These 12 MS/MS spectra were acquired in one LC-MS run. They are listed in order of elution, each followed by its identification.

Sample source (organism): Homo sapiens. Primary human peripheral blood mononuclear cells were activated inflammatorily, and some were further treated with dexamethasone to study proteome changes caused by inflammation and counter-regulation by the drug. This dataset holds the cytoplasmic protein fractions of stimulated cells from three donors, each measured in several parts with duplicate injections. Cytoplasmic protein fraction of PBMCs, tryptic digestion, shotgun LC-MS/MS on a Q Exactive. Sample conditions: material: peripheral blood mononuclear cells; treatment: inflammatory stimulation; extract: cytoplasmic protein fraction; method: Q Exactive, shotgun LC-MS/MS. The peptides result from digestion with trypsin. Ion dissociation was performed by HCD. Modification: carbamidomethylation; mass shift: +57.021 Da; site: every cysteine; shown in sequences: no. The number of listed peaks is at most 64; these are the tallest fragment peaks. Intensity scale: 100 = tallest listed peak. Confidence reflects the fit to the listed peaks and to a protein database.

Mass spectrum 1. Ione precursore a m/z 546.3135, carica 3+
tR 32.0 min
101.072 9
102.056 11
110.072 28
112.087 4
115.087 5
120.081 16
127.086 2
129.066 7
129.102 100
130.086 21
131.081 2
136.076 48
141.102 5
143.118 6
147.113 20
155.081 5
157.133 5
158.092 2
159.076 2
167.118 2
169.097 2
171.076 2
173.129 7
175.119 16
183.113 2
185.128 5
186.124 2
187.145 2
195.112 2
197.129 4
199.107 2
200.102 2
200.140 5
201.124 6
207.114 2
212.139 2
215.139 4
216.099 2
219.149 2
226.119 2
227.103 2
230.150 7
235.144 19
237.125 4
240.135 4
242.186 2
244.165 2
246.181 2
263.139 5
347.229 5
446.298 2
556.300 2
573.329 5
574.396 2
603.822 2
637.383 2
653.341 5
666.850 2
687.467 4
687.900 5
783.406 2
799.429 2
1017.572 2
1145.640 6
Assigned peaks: 147.113 [y1 +K], 246.181 [y2 +V], 347.229 [y3 +T], 446.298 [y4 +V], 574.396 [y5 +K], 1145.640 [y12], 573.329 [y12²⁺], 637.383 [y13²⁺ +K], 687.900 [y14²⁺ +T], 263.139 [b2 +VY], 129.102 [y1-H2O], 130.086 [y1-NH3], 215.139 [y4-NH3²⁺], 235.144 [a2], 216.099 [int. AGS], 102.056 [Imm-E], 136.076 [Imm-Y]
Candidate: VYTKGAGSGELKVTVK
Est. probability: 0.99
Runners-up: none close
Error: -0.5 ppm
Source protein: Filamin-A (FLNA, P21333)
Precursor neutral mass: 1635.919 Da

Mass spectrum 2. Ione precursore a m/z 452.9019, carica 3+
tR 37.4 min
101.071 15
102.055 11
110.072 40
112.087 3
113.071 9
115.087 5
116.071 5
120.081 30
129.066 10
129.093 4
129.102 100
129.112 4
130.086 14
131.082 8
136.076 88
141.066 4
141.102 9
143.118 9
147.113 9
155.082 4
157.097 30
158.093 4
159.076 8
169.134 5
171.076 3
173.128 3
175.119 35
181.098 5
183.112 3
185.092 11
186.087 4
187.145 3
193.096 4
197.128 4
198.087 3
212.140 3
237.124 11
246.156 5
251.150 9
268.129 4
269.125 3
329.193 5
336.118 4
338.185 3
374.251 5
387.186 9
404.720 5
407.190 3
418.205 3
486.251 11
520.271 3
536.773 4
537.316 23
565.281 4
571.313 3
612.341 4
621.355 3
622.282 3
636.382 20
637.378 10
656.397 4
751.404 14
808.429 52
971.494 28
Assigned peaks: 175.119 [y1 +R], 246.156 [y2 +A], 374.251 [y3 +K], 537.316 [y4 +Y], 636.382 [y5 +V], 751.404 [y6 +D], 808.429 [y7 +G], 404.720 [y7²⁺], 971.494 [y8 +Y], 486.251 [y8²⁺], 536.773 [y9²⁺ +T], 565.281 [y10²⁺ +G], 157.097 [b2 +VG], 158.093 [y1-NH3], 129.102 [a2], 101.071 [int. GA-CO], 129.066 [int. GA], 131.082 [int. GT-CO], 141.066 [int. GT-H2O], 159.076 [int. GT], 186.087 [int. GAG], 336.118 [int. YGD], 112.087 [Imm-R-NH3], 129.112 [Imm-R], 136.076 [Imm-Y]
Candidate: VGAGTYGDVYKAR
Est. probability: 0.99
Runners-up: none close
Error: +0.4 ppm
Source protein: Mitogen-activated protein kinase kinase kinase kinase 2 (MAP4K2, Q12851)
Precursor neutral mass: 1355.684 Da

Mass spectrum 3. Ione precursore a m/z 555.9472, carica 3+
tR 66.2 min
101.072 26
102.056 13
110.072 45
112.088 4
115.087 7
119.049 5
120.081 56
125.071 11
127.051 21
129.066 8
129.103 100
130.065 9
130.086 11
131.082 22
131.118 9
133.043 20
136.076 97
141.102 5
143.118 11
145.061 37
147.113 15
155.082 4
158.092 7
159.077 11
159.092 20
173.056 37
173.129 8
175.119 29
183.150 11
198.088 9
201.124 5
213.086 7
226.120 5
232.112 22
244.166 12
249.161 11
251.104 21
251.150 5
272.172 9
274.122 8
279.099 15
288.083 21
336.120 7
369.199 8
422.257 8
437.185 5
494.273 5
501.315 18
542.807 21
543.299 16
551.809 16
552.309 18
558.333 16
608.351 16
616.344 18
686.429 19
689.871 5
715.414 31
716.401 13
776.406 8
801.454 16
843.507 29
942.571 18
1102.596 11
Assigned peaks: 147.113 [y1 +K], 244.166 [y2 +P], 501.315 [y4 +RT], 616.344 [y5 +D], 715.414 [y6 +V], 843.507 [y7 +K], 422.257 [y7²⁺], 942.571 [y8 +V], 1102.596 [y9 +C], 551.809 [y9²⁺], 608.351 [y10²⁺ +L], 689.871 [y11²⁺ +Y], 173.056 [b2 +N(+0.98)G], 288.083 [b3 +D], 129.103 [y1-H2O], 130.086 [y1-NH3], 542.807 [y9-H2O²⁺], 543.299 [y9-NH3²⁺], 145.061 [a2], 336.120 [int. GDY], 437.185 [int. YLC], 112.088 [Imm-R-NH3], 133.043 [Imm-C(cam)], 136.076 [Imm-Y], 552.309 [y9²⁺+i]
Candidate: N(+0.98)GDYLCVKVDRTPK
Est. probability: 0.99
Runners-up: none close
Error: +0.3 ppm
Source protein: Eukaryotic translation initiation factor 3 subunit B (EIF3B, P55884)
Precursor neutral mass: 1664.820 Da

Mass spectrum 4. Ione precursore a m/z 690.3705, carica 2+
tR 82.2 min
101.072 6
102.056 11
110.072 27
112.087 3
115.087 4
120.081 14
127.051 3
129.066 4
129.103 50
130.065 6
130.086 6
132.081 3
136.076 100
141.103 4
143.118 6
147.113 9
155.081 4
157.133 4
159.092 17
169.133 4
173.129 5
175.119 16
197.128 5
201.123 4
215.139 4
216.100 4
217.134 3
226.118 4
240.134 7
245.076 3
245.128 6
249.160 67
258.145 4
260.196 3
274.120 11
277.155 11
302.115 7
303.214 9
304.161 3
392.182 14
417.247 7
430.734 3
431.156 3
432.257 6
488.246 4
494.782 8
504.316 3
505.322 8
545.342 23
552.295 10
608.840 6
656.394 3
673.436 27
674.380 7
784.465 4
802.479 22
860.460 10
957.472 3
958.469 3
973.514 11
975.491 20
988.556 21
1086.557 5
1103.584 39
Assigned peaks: 147.113 [y1 +K], 303.214 [y2 +R], 432.257 [y3 +E], 545.342 [y4 +L], 673.436 [y5 +K], 802.479 [y6 +E], 988.556 [y7 +W], 494.782 [y7²⁺], 1103.584 [y8 +D], 552.295 [y8²⁺], 608.840 [y9²⁺ +I], 277.155 [b2 +YI], 392.182 [b3 +D], 129.103 [y1-H2O], 130.086 [y1-NH3], 784.465 [y6-H2O], 1086.557 [y8-NH3], 249.160 [a2], 240.134 [int. EK-H2O], 258.145 [int. EK], 274.120 [int. DW-CO], 302.115 [int. DW], 431.156 [int. DWE], 102.056 [Imm-E], 112.087 [Imm-R-NH3], 136.076 [Imm-Y], 159.092 [Imm-W]
Candidate: YIDWEKLERK
Est. probability: 0.99
Runners-up: none close
Error: +1.4 ppm
Source protein: Protein kinase C beta type (PRKCB, P05771)
Precursor neutral mass: 1378.726 Da

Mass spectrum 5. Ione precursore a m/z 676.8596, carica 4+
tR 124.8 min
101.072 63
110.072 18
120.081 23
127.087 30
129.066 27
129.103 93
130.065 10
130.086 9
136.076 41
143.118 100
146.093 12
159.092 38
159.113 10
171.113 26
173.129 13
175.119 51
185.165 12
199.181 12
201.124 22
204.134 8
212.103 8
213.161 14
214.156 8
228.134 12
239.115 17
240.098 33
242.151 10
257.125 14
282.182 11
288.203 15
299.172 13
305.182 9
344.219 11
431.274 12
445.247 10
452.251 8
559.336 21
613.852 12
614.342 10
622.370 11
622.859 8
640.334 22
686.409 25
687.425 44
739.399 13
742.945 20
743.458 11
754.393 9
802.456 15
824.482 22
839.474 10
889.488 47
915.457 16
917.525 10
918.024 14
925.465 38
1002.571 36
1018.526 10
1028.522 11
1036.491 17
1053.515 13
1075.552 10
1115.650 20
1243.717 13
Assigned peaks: 175.119 [y1 +R], 431.274 [y3 +QK], 559.336 [y4 +Q], 687.425 [y5 +K], 344.219 [y5²⁺], 802.456 [y6 +D], 889.488 [y7 +S], 445.247 [y7²⁺], 1002.571 [y8 +L], 1115.650 [y9 +L], 1243.717 [y10 +Q], 686.409 [y11²⁺ +K], 742.945 [y12²⁺ +L], 824.482 [y13²⁺ +Y], 917.525 [y14²⁺ +W], 171.113 [b2 +GL], 299.172 [b3 +Q], 613.852 [y10-NH3²⁺], 143.118 [a2], 173.129 [int. LS-CO], 201.124 [int. LS], 214.156 [int. LQ-CO], 242.151 [int. LQ], 257.125 [int. QQ], 101.072 [Imm-Q], 136.076 [Imm-Y], 159.092 [Imm-W], 918.024 [y14²⁺+i]
Candidate: GLQQQNSDWYLKQLLSDKQQKR
Est. probability: 0.99
Runners-up: none close
Error: +0.0 ppm
Source protein: Ras GTPase-activating-like protein IQGAP1 (IQGAP1, P46940)
Precursor neutral mass: 2703.409 Da

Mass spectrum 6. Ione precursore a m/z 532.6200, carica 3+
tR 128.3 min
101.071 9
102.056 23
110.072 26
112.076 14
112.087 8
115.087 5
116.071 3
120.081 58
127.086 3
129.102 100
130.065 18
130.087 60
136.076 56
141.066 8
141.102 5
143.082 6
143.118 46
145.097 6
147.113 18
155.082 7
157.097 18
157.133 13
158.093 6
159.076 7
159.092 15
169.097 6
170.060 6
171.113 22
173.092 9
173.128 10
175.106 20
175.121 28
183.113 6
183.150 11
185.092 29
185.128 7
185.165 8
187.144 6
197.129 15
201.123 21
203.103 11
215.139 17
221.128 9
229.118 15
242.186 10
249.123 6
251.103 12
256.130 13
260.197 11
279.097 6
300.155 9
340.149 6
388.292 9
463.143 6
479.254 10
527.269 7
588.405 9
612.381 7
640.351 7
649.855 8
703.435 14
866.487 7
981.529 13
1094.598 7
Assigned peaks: 147.113 [y1 +K], 260.197 [y2 +L], 388.292 [y3 +K], 588.405 [y5 +SL], 703.435 [y6 +D], 981.529 [y8 +DY], 203.103 [b2 +TT], 129.102 [y1-H2O], 130.087 [y1-NH3], 242.186 [y2-H2O], 185.092 [b2-H2O], 256.130 [b3-H2O], 175.106 [a2], 300.155 [int. AVE], 102.056 [Imm-E], 136.076 [Imm-Y]
Candidate: TTAVEIDYDSLKLK
Est. probability: 0.99
Runners-up: none close
Error: -4.5 ppm
Source protein: FYN-binding protein 1 (FYB1, O15117)
Precursor neutral mass: 1594.838 Da

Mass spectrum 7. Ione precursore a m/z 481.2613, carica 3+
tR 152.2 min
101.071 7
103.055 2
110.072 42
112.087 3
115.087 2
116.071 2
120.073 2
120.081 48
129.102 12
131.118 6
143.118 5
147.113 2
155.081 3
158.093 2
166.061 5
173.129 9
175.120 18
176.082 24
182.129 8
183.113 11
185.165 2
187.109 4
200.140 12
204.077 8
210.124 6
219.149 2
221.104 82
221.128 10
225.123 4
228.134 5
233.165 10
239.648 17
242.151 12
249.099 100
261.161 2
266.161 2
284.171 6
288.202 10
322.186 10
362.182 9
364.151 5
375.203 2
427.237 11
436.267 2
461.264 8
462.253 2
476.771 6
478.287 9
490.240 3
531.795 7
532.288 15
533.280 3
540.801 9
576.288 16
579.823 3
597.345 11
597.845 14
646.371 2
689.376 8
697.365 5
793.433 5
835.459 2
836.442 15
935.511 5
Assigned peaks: 175.120 [y1 +R], 322.186 [y2 +F], 478.287 [y3 +R], 239.648 [y3²⁺], 427.237 [y6²⁺ +FID], 476.771 [y7²⁺ +V], 540.801 [y8²⁺ +Q], 597.345 [y9²⁺ +I], 249.099 [b2 +(-17.03)-QH], 362.182 [b3 +I], 490.240 [b4 +Q], 158.093 [y1-NH3], 461.264 [y3-NH3], 576.288 [y4-NH3], 689.376 [y5-NH3], 835.459 [y6-H2O], 836.442 [y6-NH3], 935.511 [y7-NH3], 531.795 [y8-H2O²⁺], 532.288 [y8-NH3²⁺], 221.104 [a2], 200.140 [int. QV-CO], 228.134 [int. QV], 233.165 [int. FI-CO], 242.151 [int. IQ], 261.161 [int. FI], 375.203 [int. QVF], 101.071 [Imm-Q], 110.072 [Imm-H], 112.087 [Imm-R-NH3], 120.081 [Imm-F], 597.845 [y9²⁺+i]
Candidate: (-17.03)-QHIQVFIDRFR
Est. probability: 0.99
Runners-up: none close
Error: -0.4 ppm
Source protein: ATP-binding cassette sub-family F member 3 (ABCF3, Q9NUQ8)
Precursor neutral mass: 1440.762 Da

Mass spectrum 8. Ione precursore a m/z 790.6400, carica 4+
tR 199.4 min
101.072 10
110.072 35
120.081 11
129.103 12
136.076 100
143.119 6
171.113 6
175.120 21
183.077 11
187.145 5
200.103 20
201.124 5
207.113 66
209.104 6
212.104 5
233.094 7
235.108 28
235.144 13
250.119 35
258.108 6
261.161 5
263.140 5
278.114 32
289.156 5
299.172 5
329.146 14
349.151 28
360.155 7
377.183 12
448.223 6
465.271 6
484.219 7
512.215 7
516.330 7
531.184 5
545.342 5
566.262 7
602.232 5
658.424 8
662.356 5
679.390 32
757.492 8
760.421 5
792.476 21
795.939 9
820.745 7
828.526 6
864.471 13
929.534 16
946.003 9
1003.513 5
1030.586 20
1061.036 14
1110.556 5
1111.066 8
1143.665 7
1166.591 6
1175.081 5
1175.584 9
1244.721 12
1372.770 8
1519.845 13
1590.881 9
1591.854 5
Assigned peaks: 175.120 [y1 +R], 516.330 [y4 +NKV], 679.390 [y5 +Y], 792.476 [y6 +I], 929.534 [y7 +H], 465.271 [y7²⁺], 1030.586 [y8 +T], 1143.665 [y9 +L], 1244.721 [y10 +T], 1372.770 [y11 +Q], 1519.845 [y12 +F], 760.421 [y12²⁺], 1590.881 [y13 +A], 795.939 [y13²⁺], 864.471 [y14²⁺ +H], 946.003 [y15²⁺ +Y], 1003.513 [y16²⁺ +D], 1061.036 [y17²⁺ +D], 1110.556 [y18²⁺ +V], 1175.081 [y19²⁺ +E], 235.108 [b2 +AY], 349.151 [b3 +N], 512.215 [b4 +Y], 662.356 [y5-NH3], 207.113 [a2], 484.219 [a4], 143.119 [int. VA-CO], 171.113 [int. VA], 200.103 [int. AQ], 209.104 [int. HA], 235.144 [int. YV-CO], 250.119 [int. YN-CO], 258.108 [int. QE], 263.140 [int. YV], 278.114 [int. YN], 299.172 [int. VAQ], 329.146 [int. AQE], 377.183 [int. NYV], 448.223 [int. NYVA], 531.184 [int. DDYH], 101.072 [Imm-Q], 110.072 [Imm-H], 120.081 [Imm-F], 136.076 [Imm-Y], 1111.066 [y18²⁺+i], 1175.584 [y19²⁺+i]
Candidate: AYNYVAQEVDDYHAFQTLTHIYNKVR as its M+1 isotope
Est. probability: 0.90
Runners-up: none close
Source protein: UDP-glucose:glycoprotein glucosyltransferase 1 (UGGT1, Q9NYU2)
Precursor neutral mass: 3158.531 Da (M+1 peak)

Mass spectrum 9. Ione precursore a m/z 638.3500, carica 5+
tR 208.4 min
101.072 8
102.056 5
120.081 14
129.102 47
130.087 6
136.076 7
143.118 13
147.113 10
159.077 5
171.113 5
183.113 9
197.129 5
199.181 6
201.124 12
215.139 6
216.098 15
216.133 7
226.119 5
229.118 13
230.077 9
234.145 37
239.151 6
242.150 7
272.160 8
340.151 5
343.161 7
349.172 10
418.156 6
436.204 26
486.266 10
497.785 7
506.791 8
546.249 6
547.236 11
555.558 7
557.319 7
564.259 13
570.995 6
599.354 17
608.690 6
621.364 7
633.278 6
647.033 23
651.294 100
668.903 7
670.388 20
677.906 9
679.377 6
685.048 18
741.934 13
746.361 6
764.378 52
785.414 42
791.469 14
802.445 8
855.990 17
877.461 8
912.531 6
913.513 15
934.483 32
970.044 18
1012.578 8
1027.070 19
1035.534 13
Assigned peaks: 147.113 [y1 +K], 234.145 [y2 +S], 349.172 [y3 +D], 436.204 [y4 +S], 564.259 [y5 +Q], 651.294 [y6 +S], 764.378 [y7 +L], 877.461 [y8 +L], 934.483 [y9 +G], 1035.534 [y10 +T], 486.266 [b4], 599.354 [b5 +L], 670.388 [b6 +A], 785.414 [b7 +D], 913.513 [b8 +K], 1012.578 [b9 +V], 506.791 [b9²⁺], 557.319 [b10²⁺ +T], 621.364 [b11²⁺ +K], 677.906 [b12²⁺ +L], 741.934 [b13²⁺ +Q], 791.469 [b14²⁺ +V], 855.990 [b15²⁺ +E], 570.995 [b15³⁺], 912.531 [b16²⁺ +L], 608.690 [b16³⁺], 970.044 [b17²⁺ +D], 647.033 [b17³⁺], 1027.070 [b18²⁺ +N], 685.048 [b18³⁺], 129.102 [y1-H2O], 130.087 [y1-NH3], 216.133 [y2-H2O], 546.249 [y5-H2O], 547.236 [y5-NH3], 633.278 [y6-H2O], 746.361 [y7-H2O], 239.151 [b2-NH3], 120.081 [b2-NH3²⁺], 497.785 [b9-H2O²⁺], 668.903 [b12-H2O²⁺], 143.118 [int. GL-CO], 159.077 [int. TG], 171.113 [int. GL], 183.113 [int. VT-H2O], 201.124 [int. VT], 216.098 [int. SQ], 229.118 [int. VE], 230.077 [int. DN], 242.150 [int. LQ], 272.160 [int. TGL], 343.161 [int. LDN], 418.156 [int. SQSD], 101.072 [Imm-Q], 102.056 [Imm-E]
Candidate: VRTELADKVTKLQVELDNVTGLLSQSDSK as its M+1 isotope
Est. probability: 0.90
Runners-up: none close
Source protein: Myosin-9 (MYH9, P35579)
Precursor neutral mass: 3186.714 Da (M+1 peak)

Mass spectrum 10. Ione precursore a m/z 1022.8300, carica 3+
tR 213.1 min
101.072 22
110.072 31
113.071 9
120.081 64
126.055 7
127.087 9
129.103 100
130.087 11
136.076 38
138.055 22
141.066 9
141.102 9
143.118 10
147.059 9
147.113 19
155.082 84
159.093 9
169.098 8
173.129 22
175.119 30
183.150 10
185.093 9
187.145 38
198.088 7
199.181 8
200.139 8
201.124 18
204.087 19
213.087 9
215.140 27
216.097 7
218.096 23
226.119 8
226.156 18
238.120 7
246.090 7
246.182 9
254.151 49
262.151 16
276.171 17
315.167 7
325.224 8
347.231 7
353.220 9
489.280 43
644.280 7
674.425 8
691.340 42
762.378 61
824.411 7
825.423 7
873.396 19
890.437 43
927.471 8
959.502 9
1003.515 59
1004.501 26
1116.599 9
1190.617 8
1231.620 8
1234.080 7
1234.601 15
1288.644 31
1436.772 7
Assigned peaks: 175.119 [y1 +R], 262.151 [y2 +S], 489.280 [y4 +NL], 691.340 [y6 +SD], 762.378 [y7 +A], 890.437 [y8 +Q], 1003.515 [y9 +L], 1116.599 [y10 +I], 1231.620 [y11 +D], 1288.644 [y12 +G], 215.140 [b2 +TL], 674.425 [b6], 873.396 [y8-NH3], 187.145 [a2], 315.167 [int. NSL], 101.072 [Imm-Q], 120.081 [Imm-F]
Candidate: TLFKLASETEDNDNSLGDILQASDNLSR
Est. probability: 0.90
Runners-up: none close
Error: -3.5 ppm
Source protein: ADP-ribosylation factor-binding protein GGA3 (GGA3, Q9NZ52)
Precursor neutral mass: 3065.468 Da

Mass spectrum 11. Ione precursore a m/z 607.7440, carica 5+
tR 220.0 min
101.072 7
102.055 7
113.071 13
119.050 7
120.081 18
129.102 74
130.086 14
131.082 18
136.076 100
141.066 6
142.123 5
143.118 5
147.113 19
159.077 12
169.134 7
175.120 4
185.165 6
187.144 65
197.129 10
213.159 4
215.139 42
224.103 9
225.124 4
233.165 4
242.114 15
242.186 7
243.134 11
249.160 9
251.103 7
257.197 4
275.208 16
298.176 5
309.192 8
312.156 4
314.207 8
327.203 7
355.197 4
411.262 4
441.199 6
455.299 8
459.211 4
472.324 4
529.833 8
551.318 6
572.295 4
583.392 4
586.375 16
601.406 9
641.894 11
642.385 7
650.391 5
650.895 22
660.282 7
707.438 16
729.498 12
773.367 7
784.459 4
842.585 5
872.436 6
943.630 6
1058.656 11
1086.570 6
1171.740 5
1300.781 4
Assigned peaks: 147.113 [y1 +K], 275.208 [y2 +K], 601.406 [y5 +NLV], 729.498 [y6 +K], 842.585 [y7 +I], 943.630 [y8 +T], 472.324 [y8²⁺], 1058.656 [y9 +D], 529.833 [y9²⁺], 1171.740 [y10 +L], 586.375 [y10²⁺], 1300.781 [y11 +E], 650.895 [y11²⁺], 707.438 [y12²⁺ +L], 159.077 [b2 +GT], 129.102 [y1-H2O], 130.086 [y1-NH3], 257.197 [y2-H2O], 641.894 [y11-H2O²⁺], 642.385 [y11-NH3²⁺], 141.066 [b2-H2O], 242.114 [b3-H2O], 355.197 [b4-H2O], 131.082 [a2], 185.165 [int. LV-CO], 187.144 [int. TI-CO], 197.129 [int. TI-H2O], 213.159 [int. LV], 215.139 [int. TI], 225.124 [int. LE-H2O], 242.186 [int. LK], 243.134 [int. LE], 314.207 [int. TLV], 327.203 [int. NLV], 455.299 [int. KNLV], 459.211 [int. ELDT], 102.055 [Imm-E], 136.076 [Imm-Y]
Candidate: GTTITLVLKEEASDYLELDTIKNLVKK
Est. probability: 0.90
Runners-up: none close
Error: -0.4 ppm
Source protein: Endoplasmin (HSP90B1, P14625)
Precursor neutral mass: 3033.684 Da

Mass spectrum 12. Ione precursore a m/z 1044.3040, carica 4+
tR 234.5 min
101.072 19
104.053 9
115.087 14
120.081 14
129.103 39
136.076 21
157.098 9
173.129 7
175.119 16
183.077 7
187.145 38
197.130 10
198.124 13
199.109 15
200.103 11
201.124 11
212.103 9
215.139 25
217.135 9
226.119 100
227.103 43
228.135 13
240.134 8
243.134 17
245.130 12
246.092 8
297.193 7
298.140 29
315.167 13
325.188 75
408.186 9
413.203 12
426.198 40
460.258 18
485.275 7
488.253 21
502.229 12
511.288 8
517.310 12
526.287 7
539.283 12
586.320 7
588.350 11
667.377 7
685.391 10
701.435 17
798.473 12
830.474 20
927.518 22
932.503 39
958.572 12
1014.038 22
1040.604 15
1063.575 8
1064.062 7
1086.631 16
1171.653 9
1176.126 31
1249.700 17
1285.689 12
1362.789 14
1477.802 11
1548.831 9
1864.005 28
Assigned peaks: 175.119 [y1 +R], 517.310 [y4 +TLQ], 588.350 [y5 +A], 701.435 [y6 +L], 830.474 [y7 +E], 958.572 [y8 +K], 1086.631 [y9 +Q], 1249.700 [y10 +Y], 1362.789 [y11 +L], 1477.802 [y12 +D], 1548.831 [y13 +A], 1864.005 [y16 +PFA], 932.503 [y16²⁺], 1014.038 [y17²⁺ +Y], 1063.575 [y18²⁺ +V], 1176.126 [y20²⁺ +PQ], 157.098 [b2 +GV], 228.135 [b3 +A], 485.275 [b5 +EK], 586.320 [b6 +T], 685.391 [b7 +V], 798.473 [b8 +L], 927.518 [b9 +E], 1040.604 [b10 +L], 1171.653 [b11 +M], 1285.689 [b12 +N], 667.377 [b7-H2O], 129.103 [a2], 173.129 [int. TV-CO], 187.145 [int. TL-CO], 197.130 [int. TL-H2O], 198.124 [int. PQ-CO], 199.109 [int. PE-CO], 200.103 [int. AQ], 201.124 [int. TV], 212.103 [int. NP], 215.139 [int. TL], 217.135 [int. PF-CO], 226.119 [int. PQ], 227.103 [int. PE], 243.134 [int. LE], 245.130 [int. PF], 246.092 [int. MN], 298.140 [int. PEA], 325.188 [int. PQV], 426.198 [int. PEAQ], 488.253 [int. PQVY], 502.229 [int. PFAAD], 539.283 [int. PEAQL], 101.072 [Imm-Q], 104.053 [Imm-M], 120.081 [Imm-F], 136.076 [Imm-Y]
Candidate: GVAEKTVLELMNPEAQLPQVYPFAADLYQKELATLQR
Est. probability: 0.99
Runners-up: none close
Error: +1.2 ppm
Source protein: Ras GTPase-activating-like protein IQGAP1 (IQGAP1, P46940)
Precursor neutral mass: 4173.187 Da